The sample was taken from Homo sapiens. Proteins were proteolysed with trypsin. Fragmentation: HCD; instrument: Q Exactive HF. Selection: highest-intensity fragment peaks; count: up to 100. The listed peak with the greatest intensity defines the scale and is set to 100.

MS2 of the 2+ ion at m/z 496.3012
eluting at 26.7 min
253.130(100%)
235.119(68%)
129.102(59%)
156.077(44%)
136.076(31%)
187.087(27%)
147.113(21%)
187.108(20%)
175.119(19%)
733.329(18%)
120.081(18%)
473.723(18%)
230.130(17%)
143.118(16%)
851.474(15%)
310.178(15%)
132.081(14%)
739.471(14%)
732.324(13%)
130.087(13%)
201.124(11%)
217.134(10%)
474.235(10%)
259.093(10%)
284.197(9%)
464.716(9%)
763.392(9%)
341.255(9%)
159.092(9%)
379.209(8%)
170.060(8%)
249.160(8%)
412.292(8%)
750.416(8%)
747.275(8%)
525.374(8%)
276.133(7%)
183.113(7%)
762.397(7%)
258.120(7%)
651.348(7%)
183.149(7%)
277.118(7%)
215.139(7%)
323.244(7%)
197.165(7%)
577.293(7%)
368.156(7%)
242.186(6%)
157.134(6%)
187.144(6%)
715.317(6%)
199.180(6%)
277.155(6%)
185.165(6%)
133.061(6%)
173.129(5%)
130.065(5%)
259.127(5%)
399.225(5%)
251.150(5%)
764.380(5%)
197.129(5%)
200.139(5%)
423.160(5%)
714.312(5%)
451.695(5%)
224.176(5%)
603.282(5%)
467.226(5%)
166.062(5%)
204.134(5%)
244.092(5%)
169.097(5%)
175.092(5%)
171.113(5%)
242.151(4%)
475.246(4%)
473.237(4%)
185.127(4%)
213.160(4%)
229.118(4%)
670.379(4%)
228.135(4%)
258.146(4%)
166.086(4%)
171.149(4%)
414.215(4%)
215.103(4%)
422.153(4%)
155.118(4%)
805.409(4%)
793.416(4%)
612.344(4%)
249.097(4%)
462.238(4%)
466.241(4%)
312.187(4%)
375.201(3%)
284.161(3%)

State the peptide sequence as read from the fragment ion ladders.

Precursor at m/z 496.3012 and 2+, hence neutral mass 990.588 Da.

y-ion ladder, read starting at the C-terminus, from H2O plus a proton (19.018):
y1 156.077: +137.059 = H
y2 253.130: +97.053 = P
y3 368.156: +115.026 = D
y4 467.226: +99.070 = V
y6 651.348: +184.122 = a gap, perhaps A + L/I
y7 750.416: +99.068 = V
Step from the last y ion to MH+: 241.18 = a gap, perhaps K + L/I

b series from the N-terminal end, starting value H+ (1.007):
b2 242.186: +241.179 = a gap, perhaps K + L/I
b3 341.255: +99.069 = V
b4 412.292: +71.037 = A
b5 525.374: +113.082 = L/I
b7 739.471: +214.097 = a gap, perhaps D + V
From the last b ion to the whole peptide (MH+ - H2O): 234.11 = a gap, perhaps A + Y, or F + S, or H + P

Reading, N- to C-terminus: {241.179}VALVDPH (unresolved stretches are given as masses). L is written for L/I.

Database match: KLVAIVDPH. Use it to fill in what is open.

241.179 = KL (calculated 241.179)
The whole peptide comes to 990.586 Da, against 990.588 measured.

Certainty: 0.99
Identified fragments: 156.08 -> y1, 224.18 -> b2-18, 235.12 -> y2-18, 242.19 -> b2, 253.13 -> y2, 284.20 -> int. LVA, 323.24 -> b3-18, 341.26 -> b3, 368.16 -> y3, 399.23 -> int. AIVD, 412.29 -> b4, 467.23 -> y4, 525.37 -> b5, 651.35 -> y6, 739.47 -> b7, 750.42 -> y7